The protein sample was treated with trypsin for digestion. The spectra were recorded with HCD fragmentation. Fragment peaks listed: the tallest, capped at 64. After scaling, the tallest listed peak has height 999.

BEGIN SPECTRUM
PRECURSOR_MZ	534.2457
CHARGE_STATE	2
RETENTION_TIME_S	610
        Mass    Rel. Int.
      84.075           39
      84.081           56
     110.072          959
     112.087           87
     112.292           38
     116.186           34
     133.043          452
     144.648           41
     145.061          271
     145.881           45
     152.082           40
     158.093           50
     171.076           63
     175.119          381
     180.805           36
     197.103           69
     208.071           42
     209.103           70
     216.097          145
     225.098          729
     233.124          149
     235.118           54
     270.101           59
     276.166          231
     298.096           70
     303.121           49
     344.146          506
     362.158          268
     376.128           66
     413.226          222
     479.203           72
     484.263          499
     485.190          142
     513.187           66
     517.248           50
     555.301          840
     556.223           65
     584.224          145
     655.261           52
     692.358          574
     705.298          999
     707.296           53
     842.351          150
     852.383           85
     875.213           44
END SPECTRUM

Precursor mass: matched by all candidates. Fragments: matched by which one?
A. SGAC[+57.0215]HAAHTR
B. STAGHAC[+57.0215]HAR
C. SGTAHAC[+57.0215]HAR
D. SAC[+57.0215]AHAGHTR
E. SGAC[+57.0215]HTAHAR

Answer: A, SGAC[+57.0215]HAAHTR. b and y ions matched in the spectrum: 13 for A, 1 for B, 2 for C, 4 for D and 8 for E.

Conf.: firm
Peak identities: H immonium (110.072), R-17 immonium (112.087), C(cam) immonium (133.043), b_2 (145.061), y_1-17 (158.093), y_1 (175.119), internal HA (209.103), b_3 (216.097), internal C[+57.0215]H-28 (270.101), y_2 (276.166), internal C[+57.0215]H (298.096), b_4 (376.128), y_3 (413.226), y_4 (484.263), a_5 (485.190), b_5 (513.187), y_5 (555.301), b_6 (584.224), b_7 (655.261), y_6 (692.358), y_7 (852.383)